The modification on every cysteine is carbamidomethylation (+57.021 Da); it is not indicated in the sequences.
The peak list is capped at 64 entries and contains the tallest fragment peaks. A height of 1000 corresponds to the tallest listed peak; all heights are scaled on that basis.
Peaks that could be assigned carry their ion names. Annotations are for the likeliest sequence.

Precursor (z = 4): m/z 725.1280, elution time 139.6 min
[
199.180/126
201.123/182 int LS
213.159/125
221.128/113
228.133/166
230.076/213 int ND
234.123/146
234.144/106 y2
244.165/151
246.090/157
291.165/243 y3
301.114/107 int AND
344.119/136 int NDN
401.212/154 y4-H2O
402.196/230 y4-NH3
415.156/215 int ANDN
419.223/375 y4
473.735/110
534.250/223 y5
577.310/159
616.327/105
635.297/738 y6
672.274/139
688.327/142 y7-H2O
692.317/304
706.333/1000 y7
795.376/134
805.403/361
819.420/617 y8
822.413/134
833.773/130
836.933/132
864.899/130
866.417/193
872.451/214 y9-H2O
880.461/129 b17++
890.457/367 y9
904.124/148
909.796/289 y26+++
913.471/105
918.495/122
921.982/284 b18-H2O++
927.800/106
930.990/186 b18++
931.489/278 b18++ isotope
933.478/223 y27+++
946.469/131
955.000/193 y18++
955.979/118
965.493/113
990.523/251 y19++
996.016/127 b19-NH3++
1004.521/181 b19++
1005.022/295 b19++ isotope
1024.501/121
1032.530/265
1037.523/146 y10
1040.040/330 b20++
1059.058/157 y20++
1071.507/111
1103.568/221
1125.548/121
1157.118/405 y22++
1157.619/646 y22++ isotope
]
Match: VANDNAPVHALRPGFLSTFALATDQGSK
Estimated confidence: confident
Other possibilities: n/a
Modifications: none
Calculated mass: 2896.4832 Da
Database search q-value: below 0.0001
Protein's organism: Sparus aurata
Observed mass: 2896.483 Da
Order not shown by the fragments: N3-A6, P7-V8, L11-S17, S27-K28
Probable co-eluting peptide: NMDPLNECVANLLNQSTDK (3+, m/z 726.00): b2 246.090, y6 692.317, y7 805.403, y9 1032.530, y10 1103.568

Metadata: Derived from Sparus aurata. Experimental condition: material: skin mucus; treatment: hypoxia. Protease: trypsin. Note that the instrument was Q Exactive.